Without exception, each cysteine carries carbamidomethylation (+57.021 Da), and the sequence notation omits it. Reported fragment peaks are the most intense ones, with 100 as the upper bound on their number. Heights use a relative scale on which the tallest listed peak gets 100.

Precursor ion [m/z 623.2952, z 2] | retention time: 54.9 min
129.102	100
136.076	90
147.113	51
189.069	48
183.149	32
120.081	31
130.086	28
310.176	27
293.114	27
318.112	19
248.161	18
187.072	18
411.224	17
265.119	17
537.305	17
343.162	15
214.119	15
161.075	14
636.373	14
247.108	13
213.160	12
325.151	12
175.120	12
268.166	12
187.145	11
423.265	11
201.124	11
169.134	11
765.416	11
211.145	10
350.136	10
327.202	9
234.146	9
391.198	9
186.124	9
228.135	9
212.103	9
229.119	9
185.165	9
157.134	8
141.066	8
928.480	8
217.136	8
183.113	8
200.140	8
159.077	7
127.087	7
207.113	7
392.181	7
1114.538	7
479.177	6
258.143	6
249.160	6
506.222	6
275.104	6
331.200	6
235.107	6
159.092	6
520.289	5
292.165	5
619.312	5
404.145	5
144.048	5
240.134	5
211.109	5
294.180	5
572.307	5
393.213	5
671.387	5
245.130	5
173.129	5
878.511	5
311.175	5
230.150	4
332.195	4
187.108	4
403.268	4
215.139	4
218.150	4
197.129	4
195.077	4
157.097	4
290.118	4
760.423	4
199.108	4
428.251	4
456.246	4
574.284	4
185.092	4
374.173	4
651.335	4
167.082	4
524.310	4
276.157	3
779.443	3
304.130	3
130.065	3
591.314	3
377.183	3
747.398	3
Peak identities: 147.113 (y1 +K) | 310.176 (y2 +Y) | 423.265 (y3 +L) | 537.305 (y4 +N) | 636.373 (y5 +V) | 765.416 (y6 +E) | 928.480 (y7 +Y) | 1114.538 (y9 +GE) | 189.069 (b2 +MG) | 318.112 (b3 +E) | 129.102 (y1-H2O) | 130.086 (y1-NH3) | 292.165 (y2-H2O) | 747.398 (y6-H2O) | 161.075 (a2) | 290.118 (a3) | 325.151 (int EVN-H2O) | 327.202 (int VNL) | 343.162 (int EVN) | 350.136 (int GEY) | 374.173 (int YEV-H2O) | 391.198 (int NLY) | 392.181 (int YEV) | 456.246 (int EVNL) | 479.177 (int GEYE) | 506.222 (int YEVN) | 136.076 (immonium Y)
Proposed peptide: MGEYEVNLYK
Certainty: secure
Modifications: none; Calculated monoisotopic mass: 1244.5747 Da; Mass error: +0.9 ppm; Intensity explained: 48%; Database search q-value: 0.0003; Protein: Histidinol-phosphatase (TDE_0796, Q73PK3); Protein positions: 57-66; Species: Treponema denticola; Observed mass: 1244.576 Da; Residues whose order the peaks leave open: none

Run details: Biological source: Treponema denticola ATCC 35405. Digest: trypsin. Instrument: Q Exactive; fragmentation: HCD.